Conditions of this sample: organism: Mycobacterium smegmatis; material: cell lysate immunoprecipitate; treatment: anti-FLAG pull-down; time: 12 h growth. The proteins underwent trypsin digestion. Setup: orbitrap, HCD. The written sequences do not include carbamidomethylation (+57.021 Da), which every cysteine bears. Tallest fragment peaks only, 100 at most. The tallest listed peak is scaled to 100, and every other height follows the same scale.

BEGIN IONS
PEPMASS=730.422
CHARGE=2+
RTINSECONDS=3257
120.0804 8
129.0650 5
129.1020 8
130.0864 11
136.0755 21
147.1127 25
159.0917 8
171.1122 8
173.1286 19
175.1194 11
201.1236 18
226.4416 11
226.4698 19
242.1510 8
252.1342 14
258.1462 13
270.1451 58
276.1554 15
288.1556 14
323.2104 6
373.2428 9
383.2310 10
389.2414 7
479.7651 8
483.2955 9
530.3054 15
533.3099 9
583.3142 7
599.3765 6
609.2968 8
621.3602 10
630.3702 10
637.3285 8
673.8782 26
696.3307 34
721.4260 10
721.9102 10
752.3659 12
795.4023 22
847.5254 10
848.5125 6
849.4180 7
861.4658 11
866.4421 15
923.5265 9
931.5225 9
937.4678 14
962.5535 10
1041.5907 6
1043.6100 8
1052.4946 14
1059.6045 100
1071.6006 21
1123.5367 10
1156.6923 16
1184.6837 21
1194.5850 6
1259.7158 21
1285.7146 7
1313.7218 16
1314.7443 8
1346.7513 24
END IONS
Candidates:
  ISSLPDLLPLLEK, carrying a sodium ion in place of a proton (+21.982 Da) at an undetermined site | 90%
Annotated peaks: 147.1127 y1 +K, 276.1554 y2 +E, 389.2414 y3 +L, 599.3765 y5 +PL, 962.5535 y8 +D[+21.9819]LL, 1059.6045 y9 +P, 530.3054 y9(2+), 1259.7158 y11 +SL, 630.3702 y11(2+), 1346.7513 y12 +S, 673.8782 y12(2+), 201.1236 b2 +IS, 288.1556 b3 +S, 861.4658 b8, 1071.6006 b10 +PL, 1184.6837 b11 +L, 1313.7218 b12 +E, 129.1020 y1-H2O, 130.0864 y1-NH3, 258.1462 y2-H2O, 1041.5907 y9-H2O, 621.3602 y11-H2O(2+), 270.1451 b3-H2O, 383.2310 b4-H2O, 173.1286 a2, 1043.6100 a10, 1156.6923 a11, 721.4260 precursor-H2O(2+), 721.9102 precursor-NH3(2+)